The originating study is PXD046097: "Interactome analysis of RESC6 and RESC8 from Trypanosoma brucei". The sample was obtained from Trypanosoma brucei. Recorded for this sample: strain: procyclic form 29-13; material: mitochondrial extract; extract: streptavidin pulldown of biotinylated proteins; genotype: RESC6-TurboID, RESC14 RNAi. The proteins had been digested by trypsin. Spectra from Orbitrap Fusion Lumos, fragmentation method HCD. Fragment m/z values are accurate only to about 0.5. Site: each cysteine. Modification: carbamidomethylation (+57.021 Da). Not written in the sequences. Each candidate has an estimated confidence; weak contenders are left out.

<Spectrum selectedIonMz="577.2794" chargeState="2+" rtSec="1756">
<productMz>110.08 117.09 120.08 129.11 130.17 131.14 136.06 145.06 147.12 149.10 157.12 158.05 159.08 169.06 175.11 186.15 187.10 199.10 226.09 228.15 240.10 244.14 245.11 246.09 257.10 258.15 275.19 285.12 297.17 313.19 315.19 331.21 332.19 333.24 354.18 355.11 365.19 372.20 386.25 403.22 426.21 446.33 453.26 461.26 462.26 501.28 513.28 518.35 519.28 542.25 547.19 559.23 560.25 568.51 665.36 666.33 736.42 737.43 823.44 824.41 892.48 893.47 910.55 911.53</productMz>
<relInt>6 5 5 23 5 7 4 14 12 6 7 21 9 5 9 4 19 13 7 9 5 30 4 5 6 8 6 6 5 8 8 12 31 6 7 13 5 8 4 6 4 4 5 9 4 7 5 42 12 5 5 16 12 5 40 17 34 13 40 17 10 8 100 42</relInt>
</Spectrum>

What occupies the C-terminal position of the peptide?
It is lysine (K).

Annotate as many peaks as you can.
[(147.12, "y1+ +K"), (275.19, "y2+ +Q"), (332.19, "y3+ +G"), (461.26, "y4+ +E"), (518.35, "y5+ +G"), (665.36, "y6+ +F"), (736.42, "y7+ +A"), (823.44, "y8+ +S"), (910.55, "y9+ +S"), (145.06, "b2+ +SG"), (244.14, "b3+ +V"), (331.21, "b4+ +S"), (129.11, "y1-H2O+"), (257.10, "y2-H2O+"), (258.15, "y2-NH3+"), (315.19, "y3-NH3+"), (501.28, "y5-NH3+"), (892.48, "y9-H2O+"), (226.09, "b3-H2O+"), (313.19, "b4-H2O+"), (117.09, "a2+"), (120.08, "immonium F"), (519.28, "y5+ isotope"), (666.33, "y6+ isotope"), (737.43, "y7+ isotope"), (824.41, "y8+ isotope"), (911.53, "y9+ isotope")]

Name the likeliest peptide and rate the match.
SGVSSAFGEGQK
Confidence: very strong

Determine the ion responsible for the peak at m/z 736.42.
You are looking at y7+ at m/z 736.42, which corresponds to the last 7 residues (AFGEGQK), charge 1+.

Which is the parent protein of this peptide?
Uncharacterized protein (Tb08.5H5.720, Q57UI2), residues 770 to 781.